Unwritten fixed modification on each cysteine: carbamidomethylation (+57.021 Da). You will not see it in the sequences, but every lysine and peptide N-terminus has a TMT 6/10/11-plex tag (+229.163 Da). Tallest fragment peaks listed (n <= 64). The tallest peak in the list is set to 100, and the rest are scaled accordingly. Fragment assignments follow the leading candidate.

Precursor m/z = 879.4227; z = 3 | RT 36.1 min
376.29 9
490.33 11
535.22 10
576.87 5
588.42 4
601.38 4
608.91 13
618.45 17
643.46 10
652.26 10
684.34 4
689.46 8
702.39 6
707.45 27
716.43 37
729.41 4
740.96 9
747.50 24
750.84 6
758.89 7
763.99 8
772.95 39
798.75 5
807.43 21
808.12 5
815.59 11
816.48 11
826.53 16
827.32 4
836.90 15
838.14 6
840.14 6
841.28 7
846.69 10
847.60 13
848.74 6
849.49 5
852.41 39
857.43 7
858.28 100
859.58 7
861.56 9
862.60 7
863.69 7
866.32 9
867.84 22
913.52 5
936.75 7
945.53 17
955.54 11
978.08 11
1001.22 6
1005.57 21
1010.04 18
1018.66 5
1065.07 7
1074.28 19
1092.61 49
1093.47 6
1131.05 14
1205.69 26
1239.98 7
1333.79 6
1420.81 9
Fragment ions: y1 (376.29) | y2 (490.33) | b7 2+ (535.22) | b3 (588.42) | y3-NH3 (601.38) | b8 2+ (608.91) | y3 (618.45) | b9-H2O 2+ (643.46) | b9 2+ (652.26) | b4 (689.46) | b10-H2O 2+ (707.45) | b10 2+ (716.43) | y4-H2O (729.41) | y4 (747.50) | b11-H2O 2+ (763.99) | b11 2+ (772.95) | b12-H2O 2+ (807.43) | b12 2+ (816.48) | b5 (826.53) | y5-NH3 (859.58) | b14 2+ (945.53) | b6 (955.54) | y6 (1005.57) | b15 2+ (1010.04) | b16-H2O 2+ (1065.07) | b16 2+ (1074.28) | y7 (1092.61) | y7 isotope (1093.47) | y8 (1205.69) | y9 (1333.79) | y10 (1420.81)
Top candidate: ETQTHENM[Oxidation]SQLSEEEQNK (confidence 99%)
PTMs: oxidation on M8
Theoretical neutral mass: 2635.2437 Da
Mass error: +1.0 ppm
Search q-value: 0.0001
Species: Homo sapiens
Residues the ladder does not order: E1-Q3

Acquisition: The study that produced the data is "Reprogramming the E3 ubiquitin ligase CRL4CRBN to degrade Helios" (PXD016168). The sample derives from Homo sapiens. Sample conditions: run type: fraction series; strain: Jurkat; material: cells; health: T-cell acute lymphoblastic leukemia cell line; time: 4 hours; tmt channels: vehicle (DMSO) x3, ALV1 1 µM, ALV2 1 µM; fraction: 21. Proteolysis was carried out with trypsin. The peptide ions were fragmented by CID; the mass spectrometer was Orbitrap Fusion Lumos. The fragment scans are low resolution (about ±0.5 m/z).